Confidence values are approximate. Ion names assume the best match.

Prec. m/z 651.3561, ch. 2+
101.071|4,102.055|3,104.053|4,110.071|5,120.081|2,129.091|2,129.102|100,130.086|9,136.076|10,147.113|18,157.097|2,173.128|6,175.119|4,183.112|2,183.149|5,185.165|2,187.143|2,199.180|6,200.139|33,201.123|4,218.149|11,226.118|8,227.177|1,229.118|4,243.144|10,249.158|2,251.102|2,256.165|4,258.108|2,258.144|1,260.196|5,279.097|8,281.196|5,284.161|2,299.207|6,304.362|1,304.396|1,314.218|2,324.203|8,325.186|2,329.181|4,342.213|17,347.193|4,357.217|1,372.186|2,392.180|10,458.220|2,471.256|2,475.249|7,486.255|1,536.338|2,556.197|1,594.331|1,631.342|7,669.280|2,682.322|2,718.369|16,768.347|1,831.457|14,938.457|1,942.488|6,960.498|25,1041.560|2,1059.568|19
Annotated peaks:
ion	m/z
Imm-Q	101.071
Imm-E	102.055
y1-H2O	129.102
y1-NH3	130.086
y1	147.113
int(GV)	157.097
y2-H2O	200.139
y2-NH3	201.123
y2	218.149
b2-NH3	226.118
int(VE)	229.118
b2	243.144
int(QE)	258.108
int(LSG)	258.144
a3	314.218
b3-H2O	324.203
b3-NH3	325.186
y3-H2O	329.181
b3	342.213
y3	347.193
int(SGVQ)	372.186
y4-NH3	458.220
b4	471.256
y4	475.249
y11^2	594.331
y6	631.342
y7	718.369
y8	831.457
y9-H2O	942.488
y9	960.498
y10-H2O	1041.560
y10	1059.568
Best match: (+43.01)-AKVELSGVQEAK
Estimated probability: 85%
PTMs: carbamylation on the N-terminus
Elemental formula: C55H96N16O20
Theoretical neutral mass: 1300.6987 Da
Matched intensity: 76%
Bond coverage: 10 of 11
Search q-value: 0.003
Stretches of unproven order: G7-V8

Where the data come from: The sample is from Prorocentrum donghaiense. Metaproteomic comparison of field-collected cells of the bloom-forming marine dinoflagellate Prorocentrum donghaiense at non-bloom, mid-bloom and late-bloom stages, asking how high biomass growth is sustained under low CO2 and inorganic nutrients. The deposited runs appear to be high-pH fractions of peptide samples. Recorded for this sample: material: cells (field phytoplankton); setting: coastal sea, dinoflagellate bloom area; extract: tryptic peptides, high-pH reversed-phase fraction. Protease: trypsin. Instrument and fragmentation method: Q Exactive HF, HCD.